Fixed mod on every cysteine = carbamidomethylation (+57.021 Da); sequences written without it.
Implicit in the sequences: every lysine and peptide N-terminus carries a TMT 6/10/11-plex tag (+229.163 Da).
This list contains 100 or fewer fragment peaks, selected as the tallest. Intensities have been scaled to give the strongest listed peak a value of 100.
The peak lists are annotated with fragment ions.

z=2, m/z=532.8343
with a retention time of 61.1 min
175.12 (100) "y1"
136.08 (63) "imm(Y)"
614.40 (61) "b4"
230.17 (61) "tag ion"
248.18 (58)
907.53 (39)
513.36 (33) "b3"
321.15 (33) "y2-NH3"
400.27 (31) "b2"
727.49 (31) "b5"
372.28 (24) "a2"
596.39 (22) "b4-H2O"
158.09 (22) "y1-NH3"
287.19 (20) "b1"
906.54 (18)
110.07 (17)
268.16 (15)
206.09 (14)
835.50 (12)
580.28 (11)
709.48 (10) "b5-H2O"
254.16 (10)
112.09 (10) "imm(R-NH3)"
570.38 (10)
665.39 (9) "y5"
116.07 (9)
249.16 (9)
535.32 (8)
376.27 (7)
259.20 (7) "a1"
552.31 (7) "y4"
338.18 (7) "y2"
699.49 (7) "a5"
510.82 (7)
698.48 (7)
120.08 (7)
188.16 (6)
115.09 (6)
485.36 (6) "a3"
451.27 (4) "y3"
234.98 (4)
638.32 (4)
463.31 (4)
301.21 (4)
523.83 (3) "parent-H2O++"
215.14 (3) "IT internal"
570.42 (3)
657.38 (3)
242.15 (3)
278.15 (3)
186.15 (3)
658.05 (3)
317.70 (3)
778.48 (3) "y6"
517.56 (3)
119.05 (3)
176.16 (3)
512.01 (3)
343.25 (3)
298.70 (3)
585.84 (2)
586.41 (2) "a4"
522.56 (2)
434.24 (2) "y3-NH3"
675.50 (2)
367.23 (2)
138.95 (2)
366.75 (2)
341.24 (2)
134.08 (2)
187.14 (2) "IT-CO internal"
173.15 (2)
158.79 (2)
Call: GIITLYR
P(correct): 0.99
Molecular formula: C47[13C]4H86N11[15N]O12; Monoisotopic mass: 1063.6593 Da; Mass error: -4.9 ppm; Share of listed intensity explained: 63%; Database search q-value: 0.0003; Organism: Mus musculus

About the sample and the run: The analysed material came from Mus musculus. Sample conditions: material: CD4+ T cell blasts; extract: streptavidin affinity purification; mixed: p110δ-AviTag vs control pull-down, unstimulated vs TCR-stimulated. The digest was prepared with trypsin. For these measurements the instrument was Q Exactive Plus and fragmentation was done by HCD.